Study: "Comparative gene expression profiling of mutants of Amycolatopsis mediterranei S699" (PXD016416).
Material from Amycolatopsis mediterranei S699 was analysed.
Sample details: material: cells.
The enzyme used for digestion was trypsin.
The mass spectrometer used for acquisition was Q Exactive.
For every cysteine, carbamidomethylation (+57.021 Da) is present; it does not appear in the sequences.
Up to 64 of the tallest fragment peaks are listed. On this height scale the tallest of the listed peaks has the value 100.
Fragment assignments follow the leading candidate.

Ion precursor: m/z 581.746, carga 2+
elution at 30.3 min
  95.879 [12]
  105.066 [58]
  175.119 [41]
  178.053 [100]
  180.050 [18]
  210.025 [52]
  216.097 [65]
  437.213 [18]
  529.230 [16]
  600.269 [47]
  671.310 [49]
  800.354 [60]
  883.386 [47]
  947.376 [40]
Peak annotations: y1 at 175.119, y3 at 437.213, y4 at 600.269, y5 at 671.310, y6 at 800.354, y7 at 947.376, b2 at 216.097, y7-CH4SO at 883.386, y8-H2O²⁺ at 529.230
Possible peptides:
1. SQM(ox)EAYFDR: 99%
Elemental formula: C49H71N13O18S
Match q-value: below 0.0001
Organism: Amycolatopsis mediterranei
Observed mass: 1161.477 Da
Residues whose order the peaks leave open: S1-Q2, F7-D8